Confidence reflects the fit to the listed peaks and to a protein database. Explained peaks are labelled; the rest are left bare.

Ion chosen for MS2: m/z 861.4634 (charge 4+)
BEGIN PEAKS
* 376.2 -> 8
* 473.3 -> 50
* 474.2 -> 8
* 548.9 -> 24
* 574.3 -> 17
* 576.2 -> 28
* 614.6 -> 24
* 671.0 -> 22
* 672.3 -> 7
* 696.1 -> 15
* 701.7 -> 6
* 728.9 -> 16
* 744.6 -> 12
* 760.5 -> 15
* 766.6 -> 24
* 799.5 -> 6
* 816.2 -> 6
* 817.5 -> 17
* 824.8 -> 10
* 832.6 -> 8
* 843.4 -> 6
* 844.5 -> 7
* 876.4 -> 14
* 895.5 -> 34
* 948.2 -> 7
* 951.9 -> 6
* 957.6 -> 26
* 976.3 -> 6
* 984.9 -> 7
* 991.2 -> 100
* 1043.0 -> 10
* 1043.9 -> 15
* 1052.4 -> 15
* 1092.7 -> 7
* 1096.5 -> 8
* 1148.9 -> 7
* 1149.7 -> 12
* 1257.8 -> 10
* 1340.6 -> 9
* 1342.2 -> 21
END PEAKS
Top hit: no reliable match
Precursor neutral mass: 3441.824 Da

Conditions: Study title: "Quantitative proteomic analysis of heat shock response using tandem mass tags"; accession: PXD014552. Sample: Saccharomyces cerevisiae. Experimental condition: run type: fraction series; method: TMT 2-plex, multinotch SPS-MS3, Orbitrap Fusion; fraction: super-fraction 2. Low-resolution MS/MS; allow 0.5 m/z on fragment masses.